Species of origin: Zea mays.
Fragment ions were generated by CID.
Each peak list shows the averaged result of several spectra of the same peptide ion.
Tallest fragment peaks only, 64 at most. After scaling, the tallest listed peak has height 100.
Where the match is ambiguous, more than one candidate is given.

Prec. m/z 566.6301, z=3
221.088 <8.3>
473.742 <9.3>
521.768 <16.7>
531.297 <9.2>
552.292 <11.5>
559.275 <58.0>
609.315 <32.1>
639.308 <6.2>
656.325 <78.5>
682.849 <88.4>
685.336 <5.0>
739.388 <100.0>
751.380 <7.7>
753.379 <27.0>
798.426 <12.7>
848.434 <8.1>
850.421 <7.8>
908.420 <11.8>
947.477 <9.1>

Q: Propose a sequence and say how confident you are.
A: GYLFNRPPPPPGETR - almost certain

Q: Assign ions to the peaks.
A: 739.388 [y13^2] | 682.849 [y12^2] | 656.325 [y6] | 559.275 [y5] | 609.315 [y11^2] | 753.379 [y7] | 521.768 [b9^2] | 552.292 [y10^2] | 531.297 [internal LFNR] | 947.477 [y9] | 221.088 [b2] | 848.434 [b7] | 850.421 [y8] | 751.380 [b6] | 639.308 [y6-17]

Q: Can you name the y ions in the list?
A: y5, y6, y7, y8, y9, y10, y11, y12 and y13.

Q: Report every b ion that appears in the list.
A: b2, b6, b7 and b9.